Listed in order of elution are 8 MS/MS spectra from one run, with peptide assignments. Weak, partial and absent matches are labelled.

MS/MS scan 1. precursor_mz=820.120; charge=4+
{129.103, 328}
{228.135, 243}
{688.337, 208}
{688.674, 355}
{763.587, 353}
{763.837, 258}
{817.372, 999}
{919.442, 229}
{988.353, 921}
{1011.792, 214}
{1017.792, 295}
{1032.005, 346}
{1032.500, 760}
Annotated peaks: 129.103 y1-H2O | 228.135 b2 | 688.337 y19(3+) | 688.674 y19(3+) 13C | 817.372 y7 | 1032.005 y19(2+) | 1032.500 y9
Suggested sequence: INPSNDNDETDPKLTDSSTSNSKPDDSQQK
Chance of being right: 60%

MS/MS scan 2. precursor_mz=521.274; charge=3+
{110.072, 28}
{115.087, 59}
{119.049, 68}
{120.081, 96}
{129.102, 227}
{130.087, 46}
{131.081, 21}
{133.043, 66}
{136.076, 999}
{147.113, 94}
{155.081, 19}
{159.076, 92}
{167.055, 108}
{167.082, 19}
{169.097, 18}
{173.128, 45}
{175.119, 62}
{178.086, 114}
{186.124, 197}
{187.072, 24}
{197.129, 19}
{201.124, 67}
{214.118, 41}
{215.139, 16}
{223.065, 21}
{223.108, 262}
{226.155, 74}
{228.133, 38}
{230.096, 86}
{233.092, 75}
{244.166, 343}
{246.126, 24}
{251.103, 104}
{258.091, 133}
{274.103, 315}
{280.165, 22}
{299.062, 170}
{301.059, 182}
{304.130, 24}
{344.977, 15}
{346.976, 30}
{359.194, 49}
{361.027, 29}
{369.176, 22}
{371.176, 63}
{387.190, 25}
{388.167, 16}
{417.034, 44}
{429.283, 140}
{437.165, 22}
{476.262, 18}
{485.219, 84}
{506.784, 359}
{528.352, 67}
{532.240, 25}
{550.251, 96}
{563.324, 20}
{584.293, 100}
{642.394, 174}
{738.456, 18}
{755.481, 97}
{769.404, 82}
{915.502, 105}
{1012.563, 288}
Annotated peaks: 129.102 y1-H2O | 130.087 y1-NH3 | 131.081 internal SA-CO | 133.043 imm. C(cam) | 136.076 imm. Y | 147.113 y1 | 159.076 internal SA | 186.124 internal GK | 187.072 internal AD | 214.118 internal NV | 223.108 a2 | 226.155 y2-H2O | 228.133 internal LN | 230.096 internal PC[+57.0215]-CO | 233.092 b2-H2O | 244.166 y2 | 251.103 b2 | 258.091 internal PC[+57.0215] | 274.103 internal SAD | 304.130 b3-H2O | 371.176 internal LPC[+57.0215] | 387.190 internal SADL | 388.167 internal C[+57.0215]LN | 429.283 y4 | 437.165 b4 | 485.219 internal PC[+57.0215]LN | 506.784 y9(2+) | 528.352 y5 | 532.240 b5-H2O | 550.251 b5 | 563.324 y10(2+) | 642.394 y6 | 738.456 y7-NH3 | 755.481 y7 | 915.502 y8 | 1012.563 y9
Suggested sequence: YSADLPC[+57.0215]LNVGKPK
Chance of being right: 50%
Other possibilities: YSADLPC[+57.0215]INVGKPK, 50%
Leucine and isoleucine cannot be told apart here.

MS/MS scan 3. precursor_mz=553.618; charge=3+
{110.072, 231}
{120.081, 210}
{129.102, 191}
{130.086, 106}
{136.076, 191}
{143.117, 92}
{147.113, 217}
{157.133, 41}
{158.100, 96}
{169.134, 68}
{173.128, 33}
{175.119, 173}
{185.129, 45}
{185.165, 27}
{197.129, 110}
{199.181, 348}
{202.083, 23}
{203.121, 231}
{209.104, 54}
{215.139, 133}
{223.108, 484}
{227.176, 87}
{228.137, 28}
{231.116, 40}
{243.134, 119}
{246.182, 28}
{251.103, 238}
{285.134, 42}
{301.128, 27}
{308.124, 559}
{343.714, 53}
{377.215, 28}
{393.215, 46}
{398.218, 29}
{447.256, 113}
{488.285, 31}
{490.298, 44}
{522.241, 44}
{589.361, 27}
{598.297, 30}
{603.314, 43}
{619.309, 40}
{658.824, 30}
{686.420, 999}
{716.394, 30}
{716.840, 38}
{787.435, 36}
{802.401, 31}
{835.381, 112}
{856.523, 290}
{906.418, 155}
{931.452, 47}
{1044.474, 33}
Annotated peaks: 110.072 imm. H | 120.081 imm. F | 129.102 y1-H2O | 130.086 y1-NH3 | 147.113 y1 | 199.181 a2 | 227.176 b2 | 246.182 y2 | 377.215 b6(2+) | 398.218 internal LFH | 447.256 y4 | 522.241 y10(2+) | 619.309 y6 | 716.840 y13(2+) | 835.381 y8 | 906.418 y9
Suggested sequence: LLELFHASEGDSNVK
Chance of being right: 99%
Mods: none
Explained intensity: 30%
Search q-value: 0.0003
Likely interfering peptide: SYGLPVITTR, charge 2, m/z 553.81; its peaks: 175.119 y1 | 251.103 b2 | 308.124 b3 | 490.298 y4 | 686.420 y6 | 856.523 y8

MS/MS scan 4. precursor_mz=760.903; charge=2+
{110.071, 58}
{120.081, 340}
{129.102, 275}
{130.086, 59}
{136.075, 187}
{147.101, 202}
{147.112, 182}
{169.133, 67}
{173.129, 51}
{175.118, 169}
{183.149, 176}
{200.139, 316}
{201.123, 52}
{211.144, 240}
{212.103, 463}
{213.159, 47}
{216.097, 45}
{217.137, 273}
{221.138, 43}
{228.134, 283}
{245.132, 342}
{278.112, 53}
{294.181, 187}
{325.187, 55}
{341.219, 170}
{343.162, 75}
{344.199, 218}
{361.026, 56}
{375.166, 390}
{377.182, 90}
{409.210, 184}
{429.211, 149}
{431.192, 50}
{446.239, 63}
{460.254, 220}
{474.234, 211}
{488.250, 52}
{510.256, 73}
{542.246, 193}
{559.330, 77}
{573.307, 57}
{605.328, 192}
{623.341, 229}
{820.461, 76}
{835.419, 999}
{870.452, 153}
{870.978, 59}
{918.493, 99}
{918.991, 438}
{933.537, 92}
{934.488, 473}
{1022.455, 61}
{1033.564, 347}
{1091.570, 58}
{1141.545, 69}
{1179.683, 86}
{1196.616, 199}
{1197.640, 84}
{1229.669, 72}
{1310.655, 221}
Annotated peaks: 120.081 imm. F | 129.102 y1-H2O | 130.086 y1-NH3 | 136.075 imm. Y | 147.112 y1 | 183.149 a2 | 211.144 b2 | 212.103 internal PN | 278.112 internal NY | 294.181 y2 | 325.187 b3 | 375.166 internal PNY | 377.182 internal NYV | 409.210 y3 | 460.254 a4 | 474.234 internal PNYV | 488.250 b4 | 510.256 y4 | 542.246 internal PDLTD | 573.307 internal PNYVV | 605.328 y5-H2O | 623.341 y5 | 835.419 y7 | 934.488 y8 | 1033.564 y9 | 1196.616 y10 | 1310.655 y11
Suggested sequence: LPNYVVPDLTDFK
Chance of being right: 99%
Mods: none
Explained intensity: 60%
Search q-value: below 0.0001

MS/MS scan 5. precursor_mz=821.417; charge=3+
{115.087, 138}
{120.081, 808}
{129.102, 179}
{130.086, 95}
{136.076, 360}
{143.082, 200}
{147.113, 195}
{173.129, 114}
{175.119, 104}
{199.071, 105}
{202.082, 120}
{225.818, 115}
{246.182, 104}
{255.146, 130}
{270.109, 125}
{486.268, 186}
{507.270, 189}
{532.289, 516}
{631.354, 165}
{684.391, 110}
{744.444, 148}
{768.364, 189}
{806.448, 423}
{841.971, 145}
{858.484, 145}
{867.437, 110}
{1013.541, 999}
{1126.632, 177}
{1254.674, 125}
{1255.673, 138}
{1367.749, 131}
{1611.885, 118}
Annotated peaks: 115.087 a2 | 120.081 imm. F | 129.102 y1-H2O | 130.086 y1-NH3 | 136.076 imm. Y | 143.082 b2 | 147.113 y1 | 173.129 y3(2+) | 202.082 internal GGS | 246.182 y2 | 486.268 internal PFLQ | 507.270 y9(2+) | 684.391 y12(2+) | 806.448 y14(2+) | 841.971 y15(2+) | 1013.541 y9 | 1126.632 y10 | 1254.674 y11 | 1255.673 y11 13C | 1367.749 y12 | 1611.885 y14
Suggested sequence: AAGGSSEGYAPFLQLPHFSEAVVK
Chance of being right: 90%
Mods: none
Explained intensity: 73%
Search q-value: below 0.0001

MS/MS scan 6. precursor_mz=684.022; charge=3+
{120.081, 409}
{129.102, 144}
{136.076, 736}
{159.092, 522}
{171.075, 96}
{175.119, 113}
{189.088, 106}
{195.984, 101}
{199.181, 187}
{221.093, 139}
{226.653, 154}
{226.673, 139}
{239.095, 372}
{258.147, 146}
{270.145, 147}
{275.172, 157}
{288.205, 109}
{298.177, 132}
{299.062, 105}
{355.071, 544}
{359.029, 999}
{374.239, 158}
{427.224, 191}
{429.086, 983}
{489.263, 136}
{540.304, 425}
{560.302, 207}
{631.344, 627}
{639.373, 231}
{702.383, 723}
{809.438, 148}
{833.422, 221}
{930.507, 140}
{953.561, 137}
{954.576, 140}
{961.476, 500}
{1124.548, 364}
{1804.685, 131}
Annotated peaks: 129.102 y1-H2O | 136.076 imm. Y | 171.075 b2-H2O | 189.088 b2 | 221.093 internal YG | 258.147 y2-NH3 | 270.145 b3-H2O | 275.172 y2 | 298.177 internal PVT | 374.239 y3 | 489.263 y4 | 540.304 internal PVTEI | 560.302 y5 | 631.344 y6 | 639.373 internal PVTEIV | 702.383 y7 | 809.438 b8-H2O | 833.422 y8 | 961.476 y10 | 1124.548 y11
Suggested sequence: TSVPVTEIVYGAMAAADVQK
Chance of being right: 99%
Mods: none
Explained intensity: 50%
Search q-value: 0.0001

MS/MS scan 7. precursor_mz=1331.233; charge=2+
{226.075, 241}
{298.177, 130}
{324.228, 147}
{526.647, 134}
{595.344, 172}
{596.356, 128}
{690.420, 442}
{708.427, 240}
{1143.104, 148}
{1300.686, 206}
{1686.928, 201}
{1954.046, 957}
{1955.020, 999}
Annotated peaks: 298.177 internal SPL | 324.228 internal PLL | 595.344 b6 | 690.420 b7-H2O | 708.427 b7 | 1300.686 y12 | 1954.046 y19
Suggested sequence: SPSPLLLPAVDAVTPLSESEAIDLVK
Chance of being right: 60%

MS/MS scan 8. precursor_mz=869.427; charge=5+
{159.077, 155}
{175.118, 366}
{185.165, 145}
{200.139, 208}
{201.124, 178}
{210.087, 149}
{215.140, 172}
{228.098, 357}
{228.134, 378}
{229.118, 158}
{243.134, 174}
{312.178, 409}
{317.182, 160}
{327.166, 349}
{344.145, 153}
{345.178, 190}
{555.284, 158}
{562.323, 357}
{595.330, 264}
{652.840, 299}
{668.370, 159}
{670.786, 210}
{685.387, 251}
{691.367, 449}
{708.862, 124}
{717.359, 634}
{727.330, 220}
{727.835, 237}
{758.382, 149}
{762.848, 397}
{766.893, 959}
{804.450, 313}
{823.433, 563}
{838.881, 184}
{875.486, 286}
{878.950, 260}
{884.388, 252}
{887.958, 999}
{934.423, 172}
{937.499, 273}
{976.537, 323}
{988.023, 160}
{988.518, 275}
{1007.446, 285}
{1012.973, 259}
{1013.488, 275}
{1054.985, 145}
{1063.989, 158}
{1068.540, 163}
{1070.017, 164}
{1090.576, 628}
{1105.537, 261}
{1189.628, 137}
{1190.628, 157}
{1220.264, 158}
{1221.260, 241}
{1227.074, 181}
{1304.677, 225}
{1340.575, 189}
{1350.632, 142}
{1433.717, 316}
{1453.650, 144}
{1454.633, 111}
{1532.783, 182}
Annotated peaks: 159.077 b2 | 175.118 y1 | 200.139 internal LN-CO | 201.124 internal TV | 215.140 internal EI-CO | 228.098 b3-H2O | 228.134 internal LN | 229.118 internal VE | 243.134 internal EI | 312.178 y2 | 317.182 a4 | 327.166 b4-H2O | 344.145 internal VED | 345.178 b4 | 555.284 b6-NH3 | 562.323 y4 | 595.330 y10(2+) | 652.840 y11(2+) | 668.370 b7-NH3 | 685.387 b7 | 691.367 y5 | 717.359 y12(2+) | 758.382 y13-NH3(2+) | 766.893 y13(2+) | 804.450 y6 | 823.433 y14(2+) | 875.486 y7 | 878.950 y15-H2O(2+) | 887.958 y15(2+) | 937.499 y16(2+) | 976.537 y8 | 988.023 y17(2+) | 988.518 y17(2+) 13C | 1012.973 b19(2+) | 1090.576 y9 | 1189.628 y10 | 1190.628 y10 13C | 1220.264 y32(3+) | 1227.074 b23-NH3(2+) | 1304.677 y11 | 1433.717 y12 | 1532.783 y13
Suggested sequence: ASSVLNIPEANSFHHEYGALAC[+57.0215]TVEIVEDVNTAIEHIHR
Chance of being right: 99%
Mods: carbamidomethylation on C22
Explained intensity: 75%
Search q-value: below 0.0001

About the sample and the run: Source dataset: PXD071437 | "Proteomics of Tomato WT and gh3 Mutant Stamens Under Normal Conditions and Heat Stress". Biological source: Solanum lycopersicum. Recorded for this sample: strain: Micro-Tom; material: stamens from 10 mm floral buds. Proteolysis: trypsin. Source instrument: Q Exactive.